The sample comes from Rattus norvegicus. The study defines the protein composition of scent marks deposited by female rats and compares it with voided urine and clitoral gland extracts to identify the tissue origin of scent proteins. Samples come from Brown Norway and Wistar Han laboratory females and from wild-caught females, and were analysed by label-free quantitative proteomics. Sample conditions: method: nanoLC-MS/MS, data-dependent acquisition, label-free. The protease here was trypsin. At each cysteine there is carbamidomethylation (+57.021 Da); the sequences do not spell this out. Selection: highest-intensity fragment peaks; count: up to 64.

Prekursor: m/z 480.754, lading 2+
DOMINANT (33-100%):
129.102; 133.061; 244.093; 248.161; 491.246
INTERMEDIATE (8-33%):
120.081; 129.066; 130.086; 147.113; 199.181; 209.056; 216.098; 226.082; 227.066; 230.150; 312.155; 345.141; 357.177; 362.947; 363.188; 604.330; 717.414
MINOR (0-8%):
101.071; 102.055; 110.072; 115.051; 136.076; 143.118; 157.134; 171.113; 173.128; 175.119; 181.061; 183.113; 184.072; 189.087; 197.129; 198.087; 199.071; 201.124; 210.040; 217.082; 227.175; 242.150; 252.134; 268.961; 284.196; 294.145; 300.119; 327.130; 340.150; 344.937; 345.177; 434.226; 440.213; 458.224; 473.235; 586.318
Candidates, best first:
#1 DQIIGADTK	0.99
Formula: C40H69N11O16
Monoisotopic mass: 959.4924 Da
Bond coverage: 7 of 8
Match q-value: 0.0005
Measured neutral mass: 959.493 Da
Termini: one end was not made by the enzyme
Stretches of unproven order: D1-Q2
Assignments:
y1 147.113
y2 248.161
y3 363.188
y4 434.226
y5 491.246
y6 604.330
y7 717.414
b2 244.093
b3 357.177
y1-H2O 129.102
y1-NH3 130.086
y2-H2O 230.150
y3-H2O 345.177
y5-H2O 473.235
y6-H2O 586.318
b2-H2O 226.082
b2-NH3 227.066
b3-NH3 340.150
a2 216.098
int. GA 129.066
int. IG-CO 143.118
int. IG 171.113
int. DT-CO 189.087
int. DT-H2O 199.071
int. II-CO 199.181
int. DT 217.082
int. II 227.175
int. QI 242.150
int. IIG 284.196
int. GADT 345.141
Q immonium 101.071